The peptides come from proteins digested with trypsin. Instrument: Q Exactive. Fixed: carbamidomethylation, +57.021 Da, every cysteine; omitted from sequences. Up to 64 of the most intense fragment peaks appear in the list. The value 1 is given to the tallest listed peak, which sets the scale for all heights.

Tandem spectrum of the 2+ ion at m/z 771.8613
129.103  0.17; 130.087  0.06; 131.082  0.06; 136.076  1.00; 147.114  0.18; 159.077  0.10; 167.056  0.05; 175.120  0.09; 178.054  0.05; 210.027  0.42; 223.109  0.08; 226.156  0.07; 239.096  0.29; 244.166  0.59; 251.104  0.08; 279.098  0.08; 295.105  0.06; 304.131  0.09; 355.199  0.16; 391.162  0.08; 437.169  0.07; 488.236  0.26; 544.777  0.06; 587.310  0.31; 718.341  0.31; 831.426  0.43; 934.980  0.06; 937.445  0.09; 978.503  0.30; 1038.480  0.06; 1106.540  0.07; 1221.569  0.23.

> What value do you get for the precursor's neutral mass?
1541.708 Da, the result of (m/z minus 1.00728) times 2.

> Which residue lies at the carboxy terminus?
Lysine, symbol K.

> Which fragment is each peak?
Y immonium	136.076
y2	244.166
y7	831.426
y6	718.341
y5	587.310
y8	978.503
y4	488.236
y10	1221.569
y1	147.114
y1-H2O	129.103
y3-H2O	355.199
b2	159.077
b3-H2O	304.131
internal-YD	279.098
internal-SY-CO	223.109
internal-DQF	391.162
internal-SY	251.104
b4	437.169
y2-H2O	226.156
y9	1106.540
y9-H2O 2+	544.777
b9-NH3	1038.480
y1-NH3	130.087
a2	131.082

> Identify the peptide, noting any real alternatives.
1. ASYDQFLMVDEPK, 0.99